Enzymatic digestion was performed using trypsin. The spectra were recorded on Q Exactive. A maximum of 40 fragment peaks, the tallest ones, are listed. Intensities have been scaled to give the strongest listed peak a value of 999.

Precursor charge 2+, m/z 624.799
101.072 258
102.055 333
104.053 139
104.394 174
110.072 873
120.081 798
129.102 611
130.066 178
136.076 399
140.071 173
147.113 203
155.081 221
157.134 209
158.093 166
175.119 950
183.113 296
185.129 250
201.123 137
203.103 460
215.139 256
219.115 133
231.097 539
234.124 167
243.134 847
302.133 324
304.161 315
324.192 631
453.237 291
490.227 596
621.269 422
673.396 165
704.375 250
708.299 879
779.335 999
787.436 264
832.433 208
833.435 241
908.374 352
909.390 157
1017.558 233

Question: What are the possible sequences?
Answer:
#1 QVLEASMGEER, probability 0.99

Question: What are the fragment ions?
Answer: a1+ at 101.072 | Imm-E at 102.055 | Imm-M at 104.053 | y1-NH3+ at 158.093 | y1+ at 175.119 | int LE-CO at 215.139 | int LE at 243.134 | y5-H2O++ at 302.133 | y2+ at 304.161 | b3-NH3+ at 324.192 | b4-NH3+ at 453.237 | y4+ at 490.227 | y5+ at 621.269 | y6+ at 708.299 | y7+ at 779.335 | y8+ at 908.374

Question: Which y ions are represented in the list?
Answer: y1, y2, y4, y5, y6, y7 and y8.

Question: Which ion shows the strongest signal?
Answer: It is y7+ at m/z 779.335: the last 7 residues (ASMGEER), charge 1+.

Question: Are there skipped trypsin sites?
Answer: Missed cleavages: none.